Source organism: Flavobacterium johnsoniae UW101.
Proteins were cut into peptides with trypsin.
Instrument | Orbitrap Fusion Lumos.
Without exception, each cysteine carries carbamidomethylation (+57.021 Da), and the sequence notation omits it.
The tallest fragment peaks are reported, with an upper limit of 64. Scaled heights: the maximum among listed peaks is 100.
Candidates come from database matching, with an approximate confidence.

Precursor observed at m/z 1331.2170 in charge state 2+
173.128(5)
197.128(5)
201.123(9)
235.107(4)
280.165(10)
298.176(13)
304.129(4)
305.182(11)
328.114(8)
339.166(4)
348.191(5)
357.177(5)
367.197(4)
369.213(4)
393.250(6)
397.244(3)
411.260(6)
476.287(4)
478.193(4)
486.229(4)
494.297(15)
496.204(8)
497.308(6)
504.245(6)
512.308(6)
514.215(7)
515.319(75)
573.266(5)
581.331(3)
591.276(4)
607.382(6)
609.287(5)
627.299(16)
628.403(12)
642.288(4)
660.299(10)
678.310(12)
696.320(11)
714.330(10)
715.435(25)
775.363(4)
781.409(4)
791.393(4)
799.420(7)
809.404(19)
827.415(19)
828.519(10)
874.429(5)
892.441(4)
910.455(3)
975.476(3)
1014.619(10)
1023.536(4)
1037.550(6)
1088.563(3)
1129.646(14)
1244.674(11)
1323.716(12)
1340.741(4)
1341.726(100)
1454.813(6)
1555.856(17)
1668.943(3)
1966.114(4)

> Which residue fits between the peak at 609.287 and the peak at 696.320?
The step is 87.033; serine (S) has residue mass 87.032 and matches it.

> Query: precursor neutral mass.
First m/z − 1.00728, then × 2: 2660.419 Da.

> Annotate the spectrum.
- a(2), 173.128
- internal PV, 197.128
- b(2), 201.123
- internal FS, 235.107
- internal PVT-H2O, 280.165
- internal PVT, 298.176
- y(3), 305.182
- internal PN(deam)D, 328.114
- b(3), 348.191
- internal PIGT, 369.213
- internal PVTI, 411.260
- y(5)-H2O, 497.308
- b(5)-H2O, 504.245
- internal PVTIT, 512.308
- internal PN(deam)DSV, 514.215
- y(5), 515.319
- b(6)-H2O, 591.276
- b(6), 609.287
- internal PN(deam)DSVI, 627.299
- y(6), 628.403
- b(7)-H2O, 678.310
- b(7), 696.320
- y(7), 715.435
- b(8)-H2O, 775.363
- y(8), 828.519
- b(9)-H2O, 874.429
- b(9), 892.441
- b(10)-H2O, 975.476
- y(10), 1014.619
- b(11)-H2O, 1088.563
- y(11), 1129.646
- y(12), 1244.674
- y(13)-H2O, 1323.716
- y(13), 1341.726
- y(14), 1454.813
- y(15), 1555.856
- y(16), 1668.943
- y(19), 1966.114

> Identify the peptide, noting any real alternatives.
1. TVFSSSSPVTITIPN(deam)DSVISLPIGTK [99%]

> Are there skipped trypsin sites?
Zero.

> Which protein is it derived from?
Uncharacterized protein (Fjoh_2052, A5FI92), residues 137 to 162.

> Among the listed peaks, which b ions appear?
b2, b3, b6, b7 and b9.

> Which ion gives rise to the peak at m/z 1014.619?
It is y(10) at m/z 1014.619: the last 10 residues (SVISLPIGTK), charge 1+.